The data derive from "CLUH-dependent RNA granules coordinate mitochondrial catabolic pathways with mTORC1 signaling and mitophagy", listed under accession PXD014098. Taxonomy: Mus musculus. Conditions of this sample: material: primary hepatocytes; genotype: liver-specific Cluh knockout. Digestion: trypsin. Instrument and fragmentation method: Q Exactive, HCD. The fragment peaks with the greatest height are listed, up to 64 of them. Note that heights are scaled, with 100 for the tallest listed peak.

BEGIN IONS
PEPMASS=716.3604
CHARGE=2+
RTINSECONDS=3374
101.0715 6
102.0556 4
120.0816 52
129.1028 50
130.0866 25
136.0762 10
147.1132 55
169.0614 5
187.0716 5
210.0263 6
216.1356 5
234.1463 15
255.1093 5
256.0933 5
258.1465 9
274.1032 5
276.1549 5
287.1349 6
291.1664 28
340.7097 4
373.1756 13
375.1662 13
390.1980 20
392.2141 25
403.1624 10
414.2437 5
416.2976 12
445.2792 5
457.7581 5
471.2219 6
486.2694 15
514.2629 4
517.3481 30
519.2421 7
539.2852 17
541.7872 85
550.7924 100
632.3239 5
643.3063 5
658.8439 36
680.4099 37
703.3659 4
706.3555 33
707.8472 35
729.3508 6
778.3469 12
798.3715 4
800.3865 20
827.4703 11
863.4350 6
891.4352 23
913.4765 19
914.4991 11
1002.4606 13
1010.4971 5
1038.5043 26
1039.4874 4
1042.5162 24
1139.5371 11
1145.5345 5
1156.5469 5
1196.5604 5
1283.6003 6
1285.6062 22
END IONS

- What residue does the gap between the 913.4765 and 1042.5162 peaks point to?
  Gap: 129.0397 | Match: glutamate (E) | Residue mass: 129.0426

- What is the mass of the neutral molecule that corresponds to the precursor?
  1430.706 Da, obtained as 2 × (m/z − 1.00728).

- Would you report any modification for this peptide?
  Nope.

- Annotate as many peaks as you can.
  Imm-Q (101.0715), Imm-E (102.0556), y1-18 (129.1028), y1-17 (130.0866), y1 (147.1132), b2-17 (255.1093), y2-18 (258.1465), y2 (276.1549), int. SQA (287.1349), y3 (390.1980), a4 (486.2694), b4 (514.2629), y4 (519.2421), y5 (632.3239), b11^2 (643.3063), y11^2 (658.8439), y6 (703.3659), parent-17^2 (707.8472), b6 (729.3508), b7 (800.3865), b8 (913.4765), b9 (1042.5162), b10-17 (1139.5371), b10 (1156.5469), b11 (1285.6062)

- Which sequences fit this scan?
  - DRELSQALENEK [0.99]
Probable co-eluting peptide: RQYENSIFTGSK (2+, m/z 715.36): y2 (234.1463), y3 (291.1664), y4 (392.2141), y5 (539.2852), b6 (778.3469), b7 (891.4352), b8 (1038.5043), b11 (1283.6003)